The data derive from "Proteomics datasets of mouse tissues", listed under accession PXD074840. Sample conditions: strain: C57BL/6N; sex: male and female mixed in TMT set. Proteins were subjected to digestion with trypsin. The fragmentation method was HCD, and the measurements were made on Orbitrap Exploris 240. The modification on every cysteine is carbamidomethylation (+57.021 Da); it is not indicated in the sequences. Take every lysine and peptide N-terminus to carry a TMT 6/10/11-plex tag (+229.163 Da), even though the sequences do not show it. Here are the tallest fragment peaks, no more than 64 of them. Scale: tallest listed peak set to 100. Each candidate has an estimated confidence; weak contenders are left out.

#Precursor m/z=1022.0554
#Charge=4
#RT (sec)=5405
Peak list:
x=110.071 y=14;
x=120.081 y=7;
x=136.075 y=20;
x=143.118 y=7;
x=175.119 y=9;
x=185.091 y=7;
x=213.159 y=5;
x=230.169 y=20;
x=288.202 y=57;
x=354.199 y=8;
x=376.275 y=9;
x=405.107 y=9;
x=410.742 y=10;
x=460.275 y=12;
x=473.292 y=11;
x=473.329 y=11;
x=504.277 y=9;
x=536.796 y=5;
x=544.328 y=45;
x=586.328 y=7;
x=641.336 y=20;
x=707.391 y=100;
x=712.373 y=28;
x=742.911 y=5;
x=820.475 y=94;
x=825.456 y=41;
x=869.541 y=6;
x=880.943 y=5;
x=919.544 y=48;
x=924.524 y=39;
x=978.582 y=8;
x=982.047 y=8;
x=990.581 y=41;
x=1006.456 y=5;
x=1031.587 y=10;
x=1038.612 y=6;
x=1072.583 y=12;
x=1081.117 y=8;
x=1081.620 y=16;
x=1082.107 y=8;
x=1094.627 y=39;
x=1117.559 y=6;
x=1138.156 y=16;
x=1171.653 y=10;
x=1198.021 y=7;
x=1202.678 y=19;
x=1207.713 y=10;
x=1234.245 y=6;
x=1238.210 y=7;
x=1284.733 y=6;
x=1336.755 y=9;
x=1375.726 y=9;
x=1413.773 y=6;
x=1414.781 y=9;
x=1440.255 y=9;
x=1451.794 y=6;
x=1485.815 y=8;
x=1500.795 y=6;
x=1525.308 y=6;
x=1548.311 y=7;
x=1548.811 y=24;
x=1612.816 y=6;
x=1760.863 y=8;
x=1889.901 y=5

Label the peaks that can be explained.
175.119 (y1), 288.202 (y2), 504.277 (y4), 641.336 (y5), 712.373 (y6), 825.456 (y7), 924.524 (y8), 1094.627 (y10), 1207.713 (y11), 1336.755 (y12), 1451.794 (y13), 1548.311 (y27^2), 473.292 (b3), 544.328 (b4), 707.391 (b5), 820.475 (b6), 919.544 (b7), 990.581 (b8), 982.047 (b16^2), 1031.587 (b17^2), 1081.117 (b18^2), 1375.726 (y23-NH3^2), 185.091 (PS internal), 213.159 (IV internal), 405.107 (CDE internal), 110.071 (Imm-H), 136.075 (Imm-Y), 230.169 (whole tag), 1081.620 (b18^2 13C), 1548.811 (y27^2 13C)

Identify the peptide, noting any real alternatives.
SGVAYIVAPSGSTADKVVIEACDELGIVLAHTDLR
Match confidence: confident
Runners-up: none found

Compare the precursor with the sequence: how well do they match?
Compared with the calculated m/z (1022.0553), the error amounts to +0.1 ppm.

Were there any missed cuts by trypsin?
Missed sites: 1, after K16.

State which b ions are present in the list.
b3, b4, b5, b6, b7, b8, b16, b17 and b18.